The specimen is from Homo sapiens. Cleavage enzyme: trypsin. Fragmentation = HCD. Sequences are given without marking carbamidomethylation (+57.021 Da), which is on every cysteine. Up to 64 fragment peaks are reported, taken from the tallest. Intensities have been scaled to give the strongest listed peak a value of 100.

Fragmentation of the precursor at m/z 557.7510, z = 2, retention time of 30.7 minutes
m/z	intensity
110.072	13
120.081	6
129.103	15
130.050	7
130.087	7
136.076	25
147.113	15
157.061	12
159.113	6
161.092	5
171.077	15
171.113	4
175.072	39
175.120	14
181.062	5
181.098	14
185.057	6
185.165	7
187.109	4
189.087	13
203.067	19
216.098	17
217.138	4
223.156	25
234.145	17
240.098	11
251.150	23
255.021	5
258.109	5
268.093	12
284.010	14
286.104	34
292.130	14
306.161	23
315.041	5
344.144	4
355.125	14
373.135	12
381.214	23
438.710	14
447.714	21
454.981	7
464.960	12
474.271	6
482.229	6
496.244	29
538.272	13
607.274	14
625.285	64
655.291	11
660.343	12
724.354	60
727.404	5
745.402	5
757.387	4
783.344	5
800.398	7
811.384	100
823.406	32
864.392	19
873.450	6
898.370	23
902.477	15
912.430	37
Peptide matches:
1. DSTSVQ(+0.98)DFSK, very high
Monoisotopic mass: 1113.4826 Da
Precursor mass error: +4.3 ppm
Explained intensity: 55%
Neutral mass: 1113.487 Da
Residues whose order the peaks leave open: D1-S2
Peak annotations: 120.081 (imm(F)); 129.103 (y1-H2O); 130.087 (y1-NH3); 147.113 (y1); 159.113 (SV-CO internal); 161.092 (ST-CO internal); 171.077 (ST-H2O internal); 175.072 (a2); 185.057 (b2-H2O); 187.109 (SV internal); 189.087 (ST internal); 203.067 (b2); 234.145 (y2); 286.104 (b3-H2O); 344.144 (VQ(+0.98)D internal); 373.135 (b4-H2O); 381.214 (y3); 447.714 (y8-H2O^2); 496.244 (y4); 607.274 (y5-H2O); 625.285 (y5); 724.354 (y6); 811.384 (y7); 912.430 (y8)